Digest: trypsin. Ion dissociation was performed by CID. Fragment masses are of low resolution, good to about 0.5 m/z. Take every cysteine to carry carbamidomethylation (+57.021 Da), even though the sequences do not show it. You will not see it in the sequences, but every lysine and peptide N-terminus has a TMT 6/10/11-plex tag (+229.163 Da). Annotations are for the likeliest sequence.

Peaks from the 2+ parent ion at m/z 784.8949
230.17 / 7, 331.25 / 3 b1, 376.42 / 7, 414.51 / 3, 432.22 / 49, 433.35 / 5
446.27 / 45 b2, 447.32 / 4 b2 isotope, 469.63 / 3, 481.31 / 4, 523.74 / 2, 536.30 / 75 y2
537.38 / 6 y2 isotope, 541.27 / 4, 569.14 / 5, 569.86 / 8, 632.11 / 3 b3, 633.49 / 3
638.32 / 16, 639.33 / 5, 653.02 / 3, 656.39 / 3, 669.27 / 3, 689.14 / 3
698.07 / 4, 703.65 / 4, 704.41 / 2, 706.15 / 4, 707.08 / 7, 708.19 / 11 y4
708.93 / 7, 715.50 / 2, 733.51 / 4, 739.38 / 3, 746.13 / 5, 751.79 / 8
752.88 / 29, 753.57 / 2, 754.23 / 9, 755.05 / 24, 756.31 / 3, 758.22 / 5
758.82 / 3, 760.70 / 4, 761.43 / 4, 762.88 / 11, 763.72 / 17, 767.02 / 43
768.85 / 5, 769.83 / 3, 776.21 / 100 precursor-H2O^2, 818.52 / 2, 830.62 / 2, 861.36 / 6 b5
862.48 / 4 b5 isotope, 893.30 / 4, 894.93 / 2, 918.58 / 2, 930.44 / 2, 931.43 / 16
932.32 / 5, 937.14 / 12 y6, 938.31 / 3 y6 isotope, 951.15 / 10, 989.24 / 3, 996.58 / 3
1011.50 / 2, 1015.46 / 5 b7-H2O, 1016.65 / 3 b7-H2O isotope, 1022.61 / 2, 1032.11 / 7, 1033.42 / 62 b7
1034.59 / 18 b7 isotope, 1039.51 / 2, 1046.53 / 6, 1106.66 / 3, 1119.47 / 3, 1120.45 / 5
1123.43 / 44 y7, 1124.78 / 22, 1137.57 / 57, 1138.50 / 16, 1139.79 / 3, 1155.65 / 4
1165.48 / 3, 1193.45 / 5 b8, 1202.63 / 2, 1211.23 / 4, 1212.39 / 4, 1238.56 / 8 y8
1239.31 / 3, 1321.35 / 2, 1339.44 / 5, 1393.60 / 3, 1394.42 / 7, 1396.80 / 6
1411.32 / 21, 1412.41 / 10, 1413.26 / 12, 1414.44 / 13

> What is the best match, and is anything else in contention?
TDWTQGDCK (almost certain)